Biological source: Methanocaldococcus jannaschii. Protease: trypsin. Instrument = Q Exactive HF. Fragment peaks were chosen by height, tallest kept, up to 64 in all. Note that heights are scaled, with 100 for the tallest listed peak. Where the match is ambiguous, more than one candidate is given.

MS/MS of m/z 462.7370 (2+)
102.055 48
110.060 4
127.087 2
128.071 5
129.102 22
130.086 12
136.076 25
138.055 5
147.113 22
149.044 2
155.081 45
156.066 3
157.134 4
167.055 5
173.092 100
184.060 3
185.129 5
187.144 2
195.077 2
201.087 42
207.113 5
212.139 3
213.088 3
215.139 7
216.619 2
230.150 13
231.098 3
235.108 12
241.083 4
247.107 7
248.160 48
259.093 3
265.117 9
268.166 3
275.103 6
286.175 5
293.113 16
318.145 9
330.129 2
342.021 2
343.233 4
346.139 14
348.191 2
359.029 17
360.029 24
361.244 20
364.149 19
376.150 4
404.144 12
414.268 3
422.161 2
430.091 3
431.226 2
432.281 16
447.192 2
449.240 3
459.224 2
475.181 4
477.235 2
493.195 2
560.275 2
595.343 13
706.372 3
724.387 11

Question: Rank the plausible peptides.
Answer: {"AEEYALTK": 0.99}

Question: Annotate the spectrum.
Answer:
m/z 102.06: imm(E)
m/z 129.10: y1-H2O+
m/z 130.09: y1-NH3+
m/z 136.08: imm(Y)
m/z 147.11: y1+
m/z 157.13: internal AL-CO
m/z 173.09: a2+
m/z 185.13: internal AL
m/z 187.14: internal LT-CO
m/z 201.09: b2+
m/z 207.11: internal YA-CO
m/z 215.14: internal LT
m/z 230.15: y2-H2O+
m/z 231.10: internal EE-CO
m/z 235.11: internal YA
m/z 241.08: internal EE-H2O
m/z 248.16: y2+
m/z 259.09: internal EE
m/z 265.12: internal EY-CO
m/z 268.17: internal ALT-H2O
m/z 275.10: internal EY-H2O
m/z 286.18: internal ALT
m/z 293.11: internal EY
m/z 330.13: b3+
m/z 343.23: y3-H2O+
m/z 346.14: internal EYA-H2O
m/z 348.19: internal YAL
m/z 361.24: y3+
m/z 364.15: internal EYA
m/z 414.27: y4-H2O+
m/z 432.28: y4+
m/z 449.24: internal YALT
m/z 475.18: b4-H2O+
m/z 477.24: internal EYAL
m/z 493.20: b4+
m/z 595.34: y5+
m/z 706.37: y6-H2O+
m/z 724.39: y6+

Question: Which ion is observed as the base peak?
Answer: m/z: 173.092 | Ion: a2+ | Description: the first 2 residues (AE), charge 1+, minus CO

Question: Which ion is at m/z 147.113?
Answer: That peak, m/z 147.113, is y1+: the last residue (K), charge 1+.

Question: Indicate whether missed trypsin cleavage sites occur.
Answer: It has none.